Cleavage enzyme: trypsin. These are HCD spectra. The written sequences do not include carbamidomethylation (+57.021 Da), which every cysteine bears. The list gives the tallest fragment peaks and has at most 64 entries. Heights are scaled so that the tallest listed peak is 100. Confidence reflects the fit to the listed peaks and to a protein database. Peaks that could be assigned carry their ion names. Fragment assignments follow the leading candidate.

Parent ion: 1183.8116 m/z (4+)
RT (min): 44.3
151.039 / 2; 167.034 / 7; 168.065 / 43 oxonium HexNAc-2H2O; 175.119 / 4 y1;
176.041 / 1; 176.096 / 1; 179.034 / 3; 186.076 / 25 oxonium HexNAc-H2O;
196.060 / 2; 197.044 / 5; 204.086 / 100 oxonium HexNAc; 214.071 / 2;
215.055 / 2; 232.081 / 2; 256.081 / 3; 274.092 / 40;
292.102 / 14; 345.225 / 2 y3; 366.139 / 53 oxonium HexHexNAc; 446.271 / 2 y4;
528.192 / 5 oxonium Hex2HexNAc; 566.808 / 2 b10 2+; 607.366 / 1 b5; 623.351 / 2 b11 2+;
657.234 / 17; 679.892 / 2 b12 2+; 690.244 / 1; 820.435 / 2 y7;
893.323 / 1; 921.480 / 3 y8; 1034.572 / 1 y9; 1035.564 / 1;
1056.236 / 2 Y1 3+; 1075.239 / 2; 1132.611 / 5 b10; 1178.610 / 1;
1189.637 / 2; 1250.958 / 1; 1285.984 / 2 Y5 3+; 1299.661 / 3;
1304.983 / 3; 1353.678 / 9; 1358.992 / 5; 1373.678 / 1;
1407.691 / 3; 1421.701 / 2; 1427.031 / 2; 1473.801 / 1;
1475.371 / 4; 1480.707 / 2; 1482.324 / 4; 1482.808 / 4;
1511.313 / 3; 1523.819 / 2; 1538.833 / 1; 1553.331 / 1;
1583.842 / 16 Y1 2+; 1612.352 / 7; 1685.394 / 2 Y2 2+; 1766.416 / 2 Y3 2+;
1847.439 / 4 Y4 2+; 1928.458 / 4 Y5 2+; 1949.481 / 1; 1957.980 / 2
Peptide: LSLHRPALEDLLLGSEANLTCTLTGLR, glycosylated (about 1769 Da of glycan, composition uncertain) (very likely)
Precursor neutral mass: 4731.217 Da